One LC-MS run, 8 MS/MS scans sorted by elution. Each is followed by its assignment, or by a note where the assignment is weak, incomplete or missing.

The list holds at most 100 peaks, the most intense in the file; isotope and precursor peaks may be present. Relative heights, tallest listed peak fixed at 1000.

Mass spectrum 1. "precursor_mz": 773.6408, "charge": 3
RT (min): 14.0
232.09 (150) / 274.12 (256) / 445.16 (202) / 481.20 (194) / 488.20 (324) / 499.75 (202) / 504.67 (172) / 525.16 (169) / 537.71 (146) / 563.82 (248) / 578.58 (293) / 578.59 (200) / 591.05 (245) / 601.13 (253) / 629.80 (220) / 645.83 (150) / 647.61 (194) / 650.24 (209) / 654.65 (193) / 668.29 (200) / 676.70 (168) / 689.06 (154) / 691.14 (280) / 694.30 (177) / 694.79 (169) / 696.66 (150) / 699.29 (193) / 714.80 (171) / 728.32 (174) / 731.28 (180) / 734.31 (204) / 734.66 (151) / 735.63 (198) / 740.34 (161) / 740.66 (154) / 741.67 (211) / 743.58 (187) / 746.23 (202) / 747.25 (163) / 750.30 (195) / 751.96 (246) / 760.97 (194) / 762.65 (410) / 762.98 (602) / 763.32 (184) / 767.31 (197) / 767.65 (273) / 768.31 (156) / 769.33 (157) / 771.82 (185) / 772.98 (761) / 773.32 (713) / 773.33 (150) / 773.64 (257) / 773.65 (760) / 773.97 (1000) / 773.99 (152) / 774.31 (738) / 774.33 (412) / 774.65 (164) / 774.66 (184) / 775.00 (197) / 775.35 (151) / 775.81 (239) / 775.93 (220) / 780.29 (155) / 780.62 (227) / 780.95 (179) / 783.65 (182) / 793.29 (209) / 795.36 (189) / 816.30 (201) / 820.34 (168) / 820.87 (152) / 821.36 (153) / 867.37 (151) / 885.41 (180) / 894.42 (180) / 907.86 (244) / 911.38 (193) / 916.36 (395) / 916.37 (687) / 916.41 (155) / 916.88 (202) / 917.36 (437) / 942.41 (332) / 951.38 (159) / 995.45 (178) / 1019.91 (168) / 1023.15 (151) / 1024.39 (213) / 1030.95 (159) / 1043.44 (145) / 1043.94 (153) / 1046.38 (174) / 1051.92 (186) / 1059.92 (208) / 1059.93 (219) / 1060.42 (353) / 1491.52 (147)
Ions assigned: y18++ (916.36) | y20++ (1024.39) | y21++ (1059.92) | b5 (488.20) | b8 (699.29) | y18-H3PO4++ (867.37) | precursor+++ (773.64) | y21++ iso1 (1060.42)
ID: AEAESPGGASESDQDGGHES(+79.97)PPK (low)
Precursor neutral mass: 2317.901 Da

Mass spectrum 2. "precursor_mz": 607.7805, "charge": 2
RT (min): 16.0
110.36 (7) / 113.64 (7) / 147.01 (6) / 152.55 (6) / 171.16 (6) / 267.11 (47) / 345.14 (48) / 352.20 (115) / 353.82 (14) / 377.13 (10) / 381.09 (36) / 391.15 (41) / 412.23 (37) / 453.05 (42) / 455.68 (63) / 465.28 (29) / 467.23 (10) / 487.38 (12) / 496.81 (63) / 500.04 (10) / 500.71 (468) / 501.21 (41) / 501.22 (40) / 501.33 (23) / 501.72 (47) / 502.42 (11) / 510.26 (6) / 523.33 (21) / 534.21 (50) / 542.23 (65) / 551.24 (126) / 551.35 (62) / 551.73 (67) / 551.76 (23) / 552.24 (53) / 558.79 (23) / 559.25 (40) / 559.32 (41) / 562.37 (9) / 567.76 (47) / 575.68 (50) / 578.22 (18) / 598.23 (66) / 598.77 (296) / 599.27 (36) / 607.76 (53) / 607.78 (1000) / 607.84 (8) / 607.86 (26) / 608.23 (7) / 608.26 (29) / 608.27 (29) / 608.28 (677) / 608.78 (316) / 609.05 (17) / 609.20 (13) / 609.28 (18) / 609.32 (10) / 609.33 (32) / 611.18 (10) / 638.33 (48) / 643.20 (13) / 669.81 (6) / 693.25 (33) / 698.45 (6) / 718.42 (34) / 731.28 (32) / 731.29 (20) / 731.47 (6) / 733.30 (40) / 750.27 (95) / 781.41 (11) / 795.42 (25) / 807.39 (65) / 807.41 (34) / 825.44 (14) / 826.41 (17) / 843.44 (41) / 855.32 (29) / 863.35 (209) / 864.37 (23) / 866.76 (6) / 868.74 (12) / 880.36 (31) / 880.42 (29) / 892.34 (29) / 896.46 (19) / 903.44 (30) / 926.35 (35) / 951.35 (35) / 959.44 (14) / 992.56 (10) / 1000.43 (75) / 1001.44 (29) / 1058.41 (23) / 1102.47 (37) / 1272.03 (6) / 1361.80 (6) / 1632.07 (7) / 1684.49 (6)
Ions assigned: y4 (578.22) | y5 (693.25) | y6 (750.27) | y7 (863.35) | y8 (1000.43) | y8++ (500.71) | y9++ (551.24) | b3 (352.20) | b4 (465.28) | y9-H2O++ (542.23) | precursor-H3PO4++ (558.79) | precursor-H2O++ (598.77) | precursor++ (607.78) | y8++ iso1 (501.22) | y8++ iso2 (501.72) | precursor-H2O++ iso1 (599.27) | y8 iso1 (1001.44)
ID: ITHIGDTSY(+79.97)K (high)
PTMs: phosphorylation on Y9; Calculated mass: 1213.5380 Da; Error: +6.9 ppm; Matched intensity: 46%; Bonds covered: 6 of 9; Precursor neutral mass: 1213.546 Da; Residues whose order the peaks leave open: T7-K10

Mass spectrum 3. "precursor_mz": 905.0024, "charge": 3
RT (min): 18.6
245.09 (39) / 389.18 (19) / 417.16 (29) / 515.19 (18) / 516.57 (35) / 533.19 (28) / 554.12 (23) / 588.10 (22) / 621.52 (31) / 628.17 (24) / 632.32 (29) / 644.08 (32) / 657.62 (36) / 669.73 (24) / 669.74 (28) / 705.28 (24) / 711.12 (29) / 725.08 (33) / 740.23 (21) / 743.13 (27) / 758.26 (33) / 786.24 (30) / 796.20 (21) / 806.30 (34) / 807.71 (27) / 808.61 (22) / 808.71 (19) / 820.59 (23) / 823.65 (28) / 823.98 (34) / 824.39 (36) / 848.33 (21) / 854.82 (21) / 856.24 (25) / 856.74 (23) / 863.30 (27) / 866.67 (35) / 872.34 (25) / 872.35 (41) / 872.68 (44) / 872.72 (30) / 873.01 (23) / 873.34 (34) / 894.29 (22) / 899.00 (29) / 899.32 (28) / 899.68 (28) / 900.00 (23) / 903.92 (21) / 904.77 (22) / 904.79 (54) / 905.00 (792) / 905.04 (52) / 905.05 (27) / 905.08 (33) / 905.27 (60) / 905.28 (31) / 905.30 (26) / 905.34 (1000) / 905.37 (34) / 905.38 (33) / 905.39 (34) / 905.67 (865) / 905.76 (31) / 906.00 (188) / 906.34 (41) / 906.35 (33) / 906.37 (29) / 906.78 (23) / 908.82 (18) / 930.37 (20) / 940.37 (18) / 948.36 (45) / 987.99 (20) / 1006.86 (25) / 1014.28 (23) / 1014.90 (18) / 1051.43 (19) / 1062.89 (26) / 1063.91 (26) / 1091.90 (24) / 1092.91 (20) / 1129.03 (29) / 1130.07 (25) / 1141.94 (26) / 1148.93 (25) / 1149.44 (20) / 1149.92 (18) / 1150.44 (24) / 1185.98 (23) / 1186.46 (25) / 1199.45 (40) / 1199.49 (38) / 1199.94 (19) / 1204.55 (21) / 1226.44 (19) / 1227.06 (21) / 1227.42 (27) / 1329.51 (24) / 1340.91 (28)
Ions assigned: y10++ (669.74) | y15++ (948.36) | y18++ (1062.89) | y20++ (1148.93) | y21++ (1199.45) | y22+++ (823.65) | b4 (417.16) | b22++ (1226.44) | y5-NH3 (740.23) | y21-H3PO4++ (1150.44) | y22-H3PO4++ (1185.98) | precursor-H3PO4+++ (872.34) | precursor-H2O+++ (899.00) | precursor+++ (905.00) | y22+++ iso1 (823.98) | precursor-H3PO4+++ iso1 (872.68) | precursor-H3PO4+++ iso2 (873.01) | precursor-H3PO4+++ iso3 (873.34) | y20++ iso1 (1149.44)
ID: DEATDGGGDNKEGEDSS(+79.97)VIHY(+79.97)DDK (low) or DEATDGGGDNKEGEDS(+79.97)SVIHY(+79.97)DDK (very low) or DEATDGGGDNKEGEDS(+79.97)S(+79.97)VIHYDDK (very low)
Precursor neutral mass: 2711.985 Da

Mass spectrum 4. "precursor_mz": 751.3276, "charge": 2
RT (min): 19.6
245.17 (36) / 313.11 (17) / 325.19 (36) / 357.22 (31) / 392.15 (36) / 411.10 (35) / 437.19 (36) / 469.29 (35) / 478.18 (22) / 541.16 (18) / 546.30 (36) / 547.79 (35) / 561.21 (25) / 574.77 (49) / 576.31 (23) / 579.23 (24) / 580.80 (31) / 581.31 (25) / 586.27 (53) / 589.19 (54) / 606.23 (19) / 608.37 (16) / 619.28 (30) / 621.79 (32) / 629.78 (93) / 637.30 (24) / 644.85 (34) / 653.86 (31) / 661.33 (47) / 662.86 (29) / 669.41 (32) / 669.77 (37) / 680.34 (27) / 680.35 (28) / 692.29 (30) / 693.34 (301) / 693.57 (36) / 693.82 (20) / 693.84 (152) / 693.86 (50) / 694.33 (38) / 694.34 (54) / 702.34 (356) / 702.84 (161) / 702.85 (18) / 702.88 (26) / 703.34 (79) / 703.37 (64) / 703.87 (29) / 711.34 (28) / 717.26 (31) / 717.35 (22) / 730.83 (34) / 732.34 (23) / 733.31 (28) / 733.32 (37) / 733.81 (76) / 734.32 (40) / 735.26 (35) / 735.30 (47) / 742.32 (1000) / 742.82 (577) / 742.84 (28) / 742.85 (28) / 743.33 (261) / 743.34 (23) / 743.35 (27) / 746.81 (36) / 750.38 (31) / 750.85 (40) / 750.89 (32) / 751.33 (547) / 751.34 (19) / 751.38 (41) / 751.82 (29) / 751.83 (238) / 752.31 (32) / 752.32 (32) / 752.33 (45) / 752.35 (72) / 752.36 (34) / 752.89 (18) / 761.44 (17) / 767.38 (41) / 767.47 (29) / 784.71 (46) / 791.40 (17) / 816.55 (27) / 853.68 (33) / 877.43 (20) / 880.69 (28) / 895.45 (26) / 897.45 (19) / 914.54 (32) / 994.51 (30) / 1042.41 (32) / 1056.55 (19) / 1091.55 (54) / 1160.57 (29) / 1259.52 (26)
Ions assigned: y5 (680.35) | y6 (767.38) | y7 (895.45) | y8 (994.51) | y9 (1091.55) | y10++ (629.78) | b6 (735.26) | y4-H3PO4 (469.29) | y6-H3PO4 (669.41) | y7-H2O (877.43) | y10-H3PO4 (1160.57) | y10-H3PO4++ (580.80) | b3-H3PO4 (313.11) | b5-H2O (589.19) | b6-H3PO4 (637.30) | b6-H2O (717.26) | b11-NH3++ (669.77) | precursor-H3PO4++ (702.34) | precursor-H2O++ (742.32) | precursor++ (751.33) | internal-PVQ (325.19) | internal-SIR (357.22) | internal-IRS(+79.97) (437.19) | precursor-H3PO4++ iso1 (702.84) | precursor-H3PO4++ iso2 (703.34) | precursor-H2O++ iso1 (742.82) | precursor-H2O++ iso2 (743.33)
ID: ENS(+79.97)PVQSIRS(+79.97)PK (high)
PTMs: phosphorylation on S3 and phosphorylation on S10; Calculated mass: 1500.6375 Da; Error: +2.1 ppm; Matched intensity: 56%; Bonds covered: 6 of 11; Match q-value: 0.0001; Precursor neutral mass: 1500.641 Da; Residues whose order the peaks leave open: E1-N2, I8-K12

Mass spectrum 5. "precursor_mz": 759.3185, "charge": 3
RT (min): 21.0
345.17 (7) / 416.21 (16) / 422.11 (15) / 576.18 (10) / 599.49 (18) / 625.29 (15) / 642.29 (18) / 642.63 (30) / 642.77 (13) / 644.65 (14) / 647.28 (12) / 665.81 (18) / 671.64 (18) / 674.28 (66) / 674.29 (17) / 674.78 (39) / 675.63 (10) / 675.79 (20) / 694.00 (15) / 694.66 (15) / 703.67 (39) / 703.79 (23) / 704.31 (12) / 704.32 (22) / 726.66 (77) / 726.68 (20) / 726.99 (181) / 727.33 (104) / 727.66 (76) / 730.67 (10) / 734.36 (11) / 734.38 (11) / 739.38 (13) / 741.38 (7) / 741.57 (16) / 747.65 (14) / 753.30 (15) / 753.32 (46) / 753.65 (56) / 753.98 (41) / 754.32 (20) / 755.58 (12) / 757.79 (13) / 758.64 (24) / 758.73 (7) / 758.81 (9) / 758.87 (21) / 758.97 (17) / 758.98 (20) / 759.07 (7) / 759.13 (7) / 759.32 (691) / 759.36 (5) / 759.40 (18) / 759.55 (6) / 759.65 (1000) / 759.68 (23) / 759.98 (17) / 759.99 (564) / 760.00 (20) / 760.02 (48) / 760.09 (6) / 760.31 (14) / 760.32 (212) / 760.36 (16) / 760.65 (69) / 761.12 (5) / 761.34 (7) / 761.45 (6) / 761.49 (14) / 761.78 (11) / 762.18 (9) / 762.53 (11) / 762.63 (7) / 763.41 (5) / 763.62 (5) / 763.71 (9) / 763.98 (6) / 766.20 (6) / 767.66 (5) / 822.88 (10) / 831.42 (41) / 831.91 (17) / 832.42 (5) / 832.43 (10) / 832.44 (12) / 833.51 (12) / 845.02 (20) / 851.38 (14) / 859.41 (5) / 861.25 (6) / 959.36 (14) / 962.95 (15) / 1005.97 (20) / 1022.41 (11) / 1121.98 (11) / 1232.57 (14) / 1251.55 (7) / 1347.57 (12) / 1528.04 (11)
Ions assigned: y8 (734.36) | y9 (831.42) | y9++ (416.21) | y18++ (962.95) | y18+++ (642.29) | b5 (576.18) | y20-H3PO4++ (1005.97) | b12-H3PO4 (1347.57) | b12-H3PO4++ (674.28) | precursor-H3PO4+++ (726.66) | precursor-H2O+++ (753.32) | precursor+++ (759.32) | b12-H3PO4++ iso1 (674.78) | precursor-H3PO4+++ iso1 (726.99) | precursor-H3PO4+++ iso2 (727.33) | precursor-H3PO4+++ iso3 (727.66) | precursor-H2O+++ iso1 (753.65) | precursor-H2O+++ iso2 (753.98) | precursor-H2O+++ iso3 (754.32) | y9 iso1 (832.42) | y9 iso1 (832.43)
ID: S(+79.97)PSHSSSNRPFT(+79.97)PPTSTGGSK (low) or S(+79.97)PSHSS(+79.97)SNRPFTPPTSTGGSK (very low) or S(+79.97)PSHS(+79.97)SSNRPFTPPTSTGGSK (very low) or S(+79.97)PSHSSS(+79.97)NRPFTPPTSTGGSK (very low)
Precursor neutral mass: 2274.934 Da

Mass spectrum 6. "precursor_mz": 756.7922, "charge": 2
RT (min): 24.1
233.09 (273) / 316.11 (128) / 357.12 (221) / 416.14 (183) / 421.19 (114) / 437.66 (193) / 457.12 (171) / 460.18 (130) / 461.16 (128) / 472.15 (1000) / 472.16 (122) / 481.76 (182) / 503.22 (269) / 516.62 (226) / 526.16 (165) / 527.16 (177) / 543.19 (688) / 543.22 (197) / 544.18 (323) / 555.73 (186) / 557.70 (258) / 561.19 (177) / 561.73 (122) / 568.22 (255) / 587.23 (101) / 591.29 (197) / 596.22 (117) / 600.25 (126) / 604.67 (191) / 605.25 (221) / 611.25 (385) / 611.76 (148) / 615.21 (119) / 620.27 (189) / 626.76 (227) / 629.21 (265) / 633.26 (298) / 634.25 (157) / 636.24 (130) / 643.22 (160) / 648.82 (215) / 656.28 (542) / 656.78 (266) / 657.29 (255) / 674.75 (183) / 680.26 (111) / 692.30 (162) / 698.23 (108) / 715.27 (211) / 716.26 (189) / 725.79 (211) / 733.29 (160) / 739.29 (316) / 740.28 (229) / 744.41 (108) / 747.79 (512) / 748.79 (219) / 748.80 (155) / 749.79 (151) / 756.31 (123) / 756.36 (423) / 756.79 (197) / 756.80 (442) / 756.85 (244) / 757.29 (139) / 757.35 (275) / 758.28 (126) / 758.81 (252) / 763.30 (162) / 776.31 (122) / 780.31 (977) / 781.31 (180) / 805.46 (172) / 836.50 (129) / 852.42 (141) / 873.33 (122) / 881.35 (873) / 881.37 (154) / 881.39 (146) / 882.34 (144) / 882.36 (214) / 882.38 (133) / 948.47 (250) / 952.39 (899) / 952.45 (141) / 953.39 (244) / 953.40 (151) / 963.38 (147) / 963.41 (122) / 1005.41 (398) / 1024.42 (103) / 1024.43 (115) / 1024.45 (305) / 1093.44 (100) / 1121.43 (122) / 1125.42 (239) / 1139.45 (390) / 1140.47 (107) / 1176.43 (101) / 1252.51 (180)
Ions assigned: y5 (780.31) | y6 (881.35) | y7 (952.39) | y10 (1252.51) | y10++ (626.76) | b5 (561.19) | b7 (733.29) | y8-H2O (1005.41) | y8-H2O++ (503.22) | y9-NH3 (1121.43) | b3-H2O (357.12) | b4-H2O (472.15) | b5-H2O (543.19) | b5-NH3 (544.18) | b6-NH3 (615.21) | b7-H2O (715.27) | b7-NH3 (716.26) | a2 (233.09) | precursor-H2O++ (747.79) | precursor++ (756.79) | y5 iso1 (781.31) | y6 iso1 (882.34) | y7 iso1 (953.39)
ID: EMNDAATFY(+79.97)TNR (fairly high)
PTMs: phosphorylation on Y9; Calculated mass: 1511.5752 Da; Error: -3.5 ppm; Matched intensity: 37%; Bonds covered: 4 of 11; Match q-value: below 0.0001; Precursor neutral mass: 1511.570 Da; Residues whose order the peaks leave open: E1-M2, N3-A5, F8-R12

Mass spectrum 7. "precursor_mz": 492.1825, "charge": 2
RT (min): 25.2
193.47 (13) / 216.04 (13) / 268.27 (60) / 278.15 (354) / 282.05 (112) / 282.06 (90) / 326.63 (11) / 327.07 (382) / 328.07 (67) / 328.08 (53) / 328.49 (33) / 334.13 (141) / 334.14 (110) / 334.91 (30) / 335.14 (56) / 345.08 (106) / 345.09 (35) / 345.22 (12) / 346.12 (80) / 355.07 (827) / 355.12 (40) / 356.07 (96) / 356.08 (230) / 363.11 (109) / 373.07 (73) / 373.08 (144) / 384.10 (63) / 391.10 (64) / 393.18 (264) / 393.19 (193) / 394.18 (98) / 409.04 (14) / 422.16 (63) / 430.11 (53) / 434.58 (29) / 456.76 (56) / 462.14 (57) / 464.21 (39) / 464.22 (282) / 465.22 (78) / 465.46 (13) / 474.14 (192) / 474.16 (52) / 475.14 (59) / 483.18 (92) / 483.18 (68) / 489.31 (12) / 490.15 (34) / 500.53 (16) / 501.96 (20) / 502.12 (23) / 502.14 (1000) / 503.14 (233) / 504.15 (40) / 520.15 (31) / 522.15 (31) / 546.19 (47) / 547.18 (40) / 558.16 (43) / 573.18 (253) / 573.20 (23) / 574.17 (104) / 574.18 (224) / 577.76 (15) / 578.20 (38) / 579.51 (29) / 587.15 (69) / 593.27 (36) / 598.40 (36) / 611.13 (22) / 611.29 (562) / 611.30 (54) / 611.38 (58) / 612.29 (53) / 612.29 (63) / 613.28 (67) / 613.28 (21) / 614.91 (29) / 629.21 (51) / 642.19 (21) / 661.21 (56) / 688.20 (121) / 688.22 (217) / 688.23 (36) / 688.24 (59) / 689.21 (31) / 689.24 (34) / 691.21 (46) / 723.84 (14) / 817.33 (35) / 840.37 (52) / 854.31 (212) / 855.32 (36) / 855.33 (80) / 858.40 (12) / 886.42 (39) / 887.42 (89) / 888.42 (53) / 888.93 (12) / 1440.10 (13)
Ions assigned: y2 (278.15) | y3 (393.18) | y4 (464.22) | y5 (611.29) | y6 (854.31) | b2 (373.08) | b3 (520.15) | y5-H2O (593.27) | b2-H2O (355.07) | b3-H2O (502.14) | b4-H2O (573.18) | b5-H2O (688.20) | a2 (345.09) | precursor-H2O++ (483.18) | internal-FAD (334.14) | internal-Y(+79.97)FA (462.14) | internal-FAD iso1 (335.14) | y3 iso1 (394.18) | y4 iso1 (465.22) | b3-H2O iso1 (503.14) | b3-H2O iso2 (504.15) | y5 iso1 (612.29) | y6 iso1 (855.32)
ID: EY(+79.97)FADMK (high)
PTMs: phosphorylation on Y2; Calculated mass: 982.3507 Da; Error: -0.3 ppm; Matched intensity: 51%; Bonds covered: 5 of 6; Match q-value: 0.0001; Precursor neutral mass: 982.350 Da; Residues whose order the peaks leave open: M6-K7

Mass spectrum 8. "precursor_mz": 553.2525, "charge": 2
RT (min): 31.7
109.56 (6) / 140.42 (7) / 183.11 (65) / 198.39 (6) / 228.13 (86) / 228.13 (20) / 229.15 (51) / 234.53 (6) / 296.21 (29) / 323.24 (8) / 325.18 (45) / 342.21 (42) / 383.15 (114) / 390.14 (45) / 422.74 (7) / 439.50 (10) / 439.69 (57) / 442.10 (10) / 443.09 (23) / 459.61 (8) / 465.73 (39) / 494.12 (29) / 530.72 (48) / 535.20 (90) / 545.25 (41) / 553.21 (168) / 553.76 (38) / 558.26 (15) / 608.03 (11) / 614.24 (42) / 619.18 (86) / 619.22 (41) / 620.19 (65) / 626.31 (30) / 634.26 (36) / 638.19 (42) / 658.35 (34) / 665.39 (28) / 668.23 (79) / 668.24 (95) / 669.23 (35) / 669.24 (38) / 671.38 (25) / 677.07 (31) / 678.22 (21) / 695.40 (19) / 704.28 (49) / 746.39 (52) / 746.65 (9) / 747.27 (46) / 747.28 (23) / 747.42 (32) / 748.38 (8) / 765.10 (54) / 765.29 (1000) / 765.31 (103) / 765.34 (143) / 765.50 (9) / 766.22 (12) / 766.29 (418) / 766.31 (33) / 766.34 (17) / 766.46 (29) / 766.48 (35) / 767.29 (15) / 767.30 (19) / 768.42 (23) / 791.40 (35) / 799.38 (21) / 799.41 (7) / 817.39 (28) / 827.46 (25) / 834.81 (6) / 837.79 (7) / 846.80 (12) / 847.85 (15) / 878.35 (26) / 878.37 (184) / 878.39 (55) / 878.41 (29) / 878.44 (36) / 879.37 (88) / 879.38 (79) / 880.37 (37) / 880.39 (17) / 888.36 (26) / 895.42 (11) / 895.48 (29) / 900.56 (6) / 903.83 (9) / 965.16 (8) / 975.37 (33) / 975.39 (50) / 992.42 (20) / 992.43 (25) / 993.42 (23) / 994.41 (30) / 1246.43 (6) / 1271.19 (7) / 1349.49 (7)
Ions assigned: y2 (390.14) | y4 (668.23) | y5 (765.29) | y5++ (383.15) | y6 (878.37) | y6++ (439.69) | y7 (992.42) | b2 (228.13) | y5-H2O (747.27) | y7-NH3 (975.39) | internal-NLP (325.18) | internal-PDYY(+79.97) (619.18) | internal-PDYY(+79.97) iso1 (620.19) | y4 iso1 (669.23) | y7 iso1 (993.42)
ID: LNLPDYY(+79.97)K (fairly high) or LNLPDY(+79.97)YK (very low)
PTMs: phosphorylation on Y7; Calculated mass: 1104.4893 Da; Error: +1.1 ppm; Matched intensity: 37%; Bonds covered: 5 of 7; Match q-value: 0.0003; Precursor neutral mass: 1104.490 Da; Residues whose order the peaks leave open: D5-Y6, Y7-K8

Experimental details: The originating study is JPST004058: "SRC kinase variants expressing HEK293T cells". Source species: Homo sapiens. The protease used was trypsin.